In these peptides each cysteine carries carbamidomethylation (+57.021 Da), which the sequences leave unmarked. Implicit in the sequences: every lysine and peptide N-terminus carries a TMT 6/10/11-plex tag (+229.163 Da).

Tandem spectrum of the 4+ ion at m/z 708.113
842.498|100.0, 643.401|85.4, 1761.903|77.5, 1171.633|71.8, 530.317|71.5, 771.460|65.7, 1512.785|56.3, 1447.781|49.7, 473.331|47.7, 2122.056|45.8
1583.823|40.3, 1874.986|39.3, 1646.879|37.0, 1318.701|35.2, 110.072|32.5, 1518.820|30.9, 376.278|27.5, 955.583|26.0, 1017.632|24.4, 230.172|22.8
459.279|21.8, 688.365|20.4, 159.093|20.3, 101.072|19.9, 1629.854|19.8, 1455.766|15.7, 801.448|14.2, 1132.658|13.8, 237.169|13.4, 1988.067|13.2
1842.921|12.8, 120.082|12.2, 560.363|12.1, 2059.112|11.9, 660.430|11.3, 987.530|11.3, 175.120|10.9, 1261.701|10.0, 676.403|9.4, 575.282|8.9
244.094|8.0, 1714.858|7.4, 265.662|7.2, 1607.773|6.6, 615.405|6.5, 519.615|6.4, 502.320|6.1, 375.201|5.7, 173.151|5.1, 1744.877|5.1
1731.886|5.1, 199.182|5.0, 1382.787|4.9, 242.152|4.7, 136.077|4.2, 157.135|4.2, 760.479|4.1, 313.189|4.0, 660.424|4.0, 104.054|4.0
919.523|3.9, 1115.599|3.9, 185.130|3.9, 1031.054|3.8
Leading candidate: LRDQTVNDFHGAMQWLLAEAER
Confidence in the match: 0.99
Formula: C121[13C]4H194N35[15N]O37S
Calculated mass: 2828.4231 Da
Backbone bonds with an ion: 12 of 21
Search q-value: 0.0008
Source protein: DNA gyrase subunit B (gyrB, Q0KFR6)
Residues the ladder does not order: L1-D8, A18-E19, A20-E21
Labelled peaks:
842.498|100.0 = unassigned, 643.401|85.4 = unassigned, 1761.903|77.5 = unassigned, 1171.633|71.8 = b8, 530.317|71.5 = unassigned, 771.460|65.7 = unassigned, 1512.785|56.3 = b11, 1447.781|49.7 = unassigned, 473.331|47.7 = unassigned, 2122.056|45.8 = unassigned
1583.823|40.3 = b12, 1874.986|39.3 = unassigned, 1646.879|37.0 = unassigned, 1318.701|35.2 = b9, 110.072|32.5 = imm. H, 1518.820|30.9 = unassigned, 376.278|27.5 = unassigned, 955.583|26.0 = unassigned, 1017.632|24.4 = unassigned, 230.172|22.8 = tag ion
459.279|21.8 = unassigned, 688.365|20.4 = y6, 159.093|20.3 = imm. W, 101.072|19.9 = imm. Q, 1629.854|19.8 = unassigned, 1455.766|15.7 = b10, 801.448|14.2 = y7, 1132.658|13.8 = unassigned, 237.169|13.4 = unassigned, 1988.067|13.2 = unassigned
1842.921|12.8 = b14, 120.082|12.2 = imm. F, 560.363|12.1 = unassigned, 2059.112|11.9 = unassigned, 660.430|11.3 = unassigned, 987.530|11.3 = y8, 175.120|10.9 = y1, 1261.701|10.0 = unassigned, 676.403|9.4 = unassigned, 575.282|8.9 = y5
244.094|8.0 = unassigned, 1714.858|7.4 = b13, 265.662|7.2 = unassigned, 1607.773|6.6 = unassigned, 615.405|6.5 = unassigned, 519.615|6.4 = unassigned, 502.320|6.1 = unassigned, 375.201|5.7 = y3, 173.151|5.1 = unassigned, 1744.877|5.1 = unassigned
1731.886|5.1 = unassigned, 199.182|5.0 = unassigned, 1382.787|4.9 = unassigned, 242.152|4.7 = unassigned, 136.077|4.2 = unassigned, 157.135|4.2 = unassigned, 760.479|4.1 = unassigned, 313.189|4.0 = unassigned, 660.424|4.0 = unassigned, 104.054|4.0 = imm. M
919.523|3.9 = unassigned, 1115.599|3.9 = y9, 185.130|3.9 = unassigned, 1031.054|3.8 = unassigned

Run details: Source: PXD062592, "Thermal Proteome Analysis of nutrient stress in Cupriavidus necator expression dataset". Sample origin: Cupriavidus necator H16. Sample details: strain: H16; material: cells. Proteolysis: trypsin. The instrument was Q Exactive. Where isotope peaks gave a fragment's charge, it was converted to its singly charged m/z.